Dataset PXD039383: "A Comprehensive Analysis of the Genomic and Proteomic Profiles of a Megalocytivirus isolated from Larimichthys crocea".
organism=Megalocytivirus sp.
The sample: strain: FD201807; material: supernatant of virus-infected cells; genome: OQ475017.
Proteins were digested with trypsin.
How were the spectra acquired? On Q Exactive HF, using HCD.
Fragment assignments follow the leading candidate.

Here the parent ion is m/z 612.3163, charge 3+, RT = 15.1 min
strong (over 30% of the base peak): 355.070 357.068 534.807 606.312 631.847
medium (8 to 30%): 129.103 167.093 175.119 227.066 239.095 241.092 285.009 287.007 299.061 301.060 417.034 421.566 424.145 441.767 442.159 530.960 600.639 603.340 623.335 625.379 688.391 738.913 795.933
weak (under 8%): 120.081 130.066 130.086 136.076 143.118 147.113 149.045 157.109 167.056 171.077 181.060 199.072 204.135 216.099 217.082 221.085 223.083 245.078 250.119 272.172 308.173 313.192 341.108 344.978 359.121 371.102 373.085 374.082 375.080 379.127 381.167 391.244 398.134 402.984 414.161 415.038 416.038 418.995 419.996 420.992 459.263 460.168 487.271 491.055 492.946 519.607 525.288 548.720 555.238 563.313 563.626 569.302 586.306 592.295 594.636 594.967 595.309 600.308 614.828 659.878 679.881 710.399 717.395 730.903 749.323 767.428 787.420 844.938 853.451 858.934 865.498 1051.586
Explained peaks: 175.119 y1, 272.172 y2, 625.379 y5, 313.192 y5^2+, 391.244 y6^2+, 441.767 y7^2+, 534.807 y8^2+, 631.847 y9^2+, 688.391 y10^2+, 738.913 y11^2+, 492.946 y11^3+, 795.933 y12^2+, 530.960 y12^3+, 853.451 y13^2+, 569.302 y13^3+, 245.078 b2, 359.121 b3, 460.168 b4, 157.109 y1-H2O, 865.498 y7-NH3, 1051.586 y8-NH3, 623.335 y9-NH3^2+, 679.881 y10-NH3^2+, 787.420 y12-NH3^2+, 844.938 y13-NH3^2+, 227.066 b2-H2O, 341.108 b3-H2O, 442.159 b4-H2O, 555.238 b5-H2O, 749.323 b6-H2O, 217.082 a2, 606.312 p-H2O^3+
Putative peptide: EDNTIH(cam)WTRPQKPR
Conf.: 0.75
Lower-ranked matches: none close
Observed mass: 1833.927 Da